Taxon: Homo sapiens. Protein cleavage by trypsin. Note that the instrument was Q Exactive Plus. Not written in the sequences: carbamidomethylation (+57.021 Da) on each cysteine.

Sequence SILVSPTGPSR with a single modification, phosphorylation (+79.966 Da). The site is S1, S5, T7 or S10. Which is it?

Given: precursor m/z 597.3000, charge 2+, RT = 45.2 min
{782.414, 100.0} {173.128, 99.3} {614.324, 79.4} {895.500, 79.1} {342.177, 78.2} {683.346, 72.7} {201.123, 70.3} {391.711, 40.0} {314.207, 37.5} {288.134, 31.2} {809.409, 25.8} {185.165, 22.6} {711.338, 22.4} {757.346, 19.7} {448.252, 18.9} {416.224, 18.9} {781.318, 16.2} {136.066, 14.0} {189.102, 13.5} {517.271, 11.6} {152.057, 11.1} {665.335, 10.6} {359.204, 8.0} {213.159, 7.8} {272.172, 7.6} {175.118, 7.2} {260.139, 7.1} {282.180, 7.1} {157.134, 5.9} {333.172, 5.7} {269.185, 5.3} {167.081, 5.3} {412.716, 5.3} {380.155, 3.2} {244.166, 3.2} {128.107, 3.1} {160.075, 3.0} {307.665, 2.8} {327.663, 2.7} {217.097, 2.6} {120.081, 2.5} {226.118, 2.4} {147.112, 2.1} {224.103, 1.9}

S5 fits y6^2 at 307.665, y5 at 517.271 and y6 at 614.324; the alternative, T7, fails to. The site that agrees with b2 at 201.123, b3 at 314.207 and y7 at 781.318 is S5 and not S1. The signal assigned to y4 at 416.224, y5 at 517.271 and y6 at 614.324 is compatible with S5 and not with S10. SILVS[Phospho]PTGPSR, modified at S5.

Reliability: confident, 99%
What each peak is:
173.128 a2
175.118 y1
185.165 internal LV-28
201.123 b2
213.159 internal LV
307.665 y6^2
314.207 b3
342.177 y3-17
359.204 y3
380.155 internal LVS[Phospho]
391.711 y8-98^2
416.224 y4
448.252 y9-98^2
517.271 y5
614.324 y6
683.346 y7-98
781.318 y7
782.414 y8-98
895.500 y9-98